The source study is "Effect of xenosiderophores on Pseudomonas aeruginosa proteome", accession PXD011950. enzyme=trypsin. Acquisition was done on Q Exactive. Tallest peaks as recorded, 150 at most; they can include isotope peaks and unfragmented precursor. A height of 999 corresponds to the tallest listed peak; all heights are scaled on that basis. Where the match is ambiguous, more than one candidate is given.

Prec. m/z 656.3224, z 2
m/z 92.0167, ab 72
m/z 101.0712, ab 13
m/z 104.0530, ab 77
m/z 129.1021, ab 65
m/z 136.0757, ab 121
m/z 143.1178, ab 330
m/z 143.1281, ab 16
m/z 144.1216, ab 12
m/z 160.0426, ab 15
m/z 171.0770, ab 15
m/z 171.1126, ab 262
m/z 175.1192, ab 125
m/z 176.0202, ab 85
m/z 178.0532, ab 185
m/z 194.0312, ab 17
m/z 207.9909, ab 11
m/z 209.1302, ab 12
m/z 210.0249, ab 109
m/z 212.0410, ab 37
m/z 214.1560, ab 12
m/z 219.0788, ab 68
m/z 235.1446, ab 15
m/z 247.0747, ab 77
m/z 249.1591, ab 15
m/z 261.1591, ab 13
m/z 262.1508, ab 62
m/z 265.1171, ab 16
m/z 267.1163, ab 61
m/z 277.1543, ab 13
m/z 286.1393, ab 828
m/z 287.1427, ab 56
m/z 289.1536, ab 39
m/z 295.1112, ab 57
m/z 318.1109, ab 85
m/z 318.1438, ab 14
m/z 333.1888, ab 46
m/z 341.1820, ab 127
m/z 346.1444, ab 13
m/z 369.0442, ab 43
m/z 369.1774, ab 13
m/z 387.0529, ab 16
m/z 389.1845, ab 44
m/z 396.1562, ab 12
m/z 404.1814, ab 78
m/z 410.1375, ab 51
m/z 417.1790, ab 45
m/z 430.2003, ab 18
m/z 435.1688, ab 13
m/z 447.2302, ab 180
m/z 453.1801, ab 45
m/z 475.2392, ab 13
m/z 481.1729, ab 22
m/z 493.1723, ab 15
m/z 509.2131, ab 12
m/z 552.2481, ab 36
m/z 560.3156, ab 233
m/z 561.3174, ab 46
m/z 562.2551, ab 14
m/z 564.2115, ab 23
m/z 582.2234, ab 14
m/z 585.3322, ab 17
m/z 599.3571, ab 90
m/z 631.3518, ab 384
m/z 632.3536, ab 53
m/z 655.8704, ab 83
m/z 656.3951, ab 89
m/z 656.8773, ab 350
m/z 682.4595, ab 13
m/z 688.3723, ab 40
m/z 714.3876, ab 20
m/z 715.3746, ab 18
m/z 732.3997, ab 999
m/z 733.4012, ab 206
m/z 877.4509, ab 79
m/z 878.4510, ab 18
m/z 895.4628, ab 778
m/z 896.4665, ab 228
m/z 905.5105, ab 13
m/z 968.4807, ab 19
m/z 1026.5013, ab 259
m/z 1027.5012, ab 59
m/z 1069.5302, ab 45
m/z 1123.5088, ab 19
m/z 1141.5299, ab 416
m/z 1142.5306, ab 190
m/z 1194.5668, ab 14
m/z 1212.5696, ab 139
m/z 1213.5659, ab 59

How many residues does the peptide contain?
Peptide length = 12 residues.

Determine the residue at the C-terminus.
It is arginine (R).

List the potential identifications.
VADMYTALNASR [confident, 99%]

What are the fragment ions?
104.0530 -> immonium M; 136.0757 -> immonium Y; 143.1178 -> a2; 144.1216 -> a2 iso1; 171.1126 -> b2; 175.1192 -> y1; 219.0788 -> int(DM-CO); 247.0747 -> int(DM); 262.1508 -> y2; 265.1171 -> int(YT); 267.1163 -> int(MY-CO); 286.1393 -> b3; 287.1427 -> b3 iso1; 295.1112 -> int(MY); 318.1109 -> int(ADM); 333.1888 -> y3; 389.1845 -> a4; 396.1562 -> int(MYT); 410.1375 -> int(DMY); 417.1790 -> b4; 430.2003 -> y4-NH3; 447.2302 -> y4; 481.1729 -> int(ADMY); 560.3156 -> y5; 561.3174 -> y5 iso1; 631.3518 -> y6; 632.3536 -> y6 iso1; 714.3876 -> y7-H2O; 715.3746 -> y7-NH3; 732.3997 -> y7; 733.4012 -> y7 iso1; 877.4509 -> y8-H2O; 878.4510 -> y8-H2O iso1; 895.4628 -> y8; 896.4665 -> y8 iso1; 1026.5013 -> y9; 1027.5012 -> y9 iso1; 1141.5299 -> y10; 1142.5306 -> y10 iso1; 1194.5668 -> y11-H2O; 1212.5696 -> y11; 1213.5659 -> y11 iso1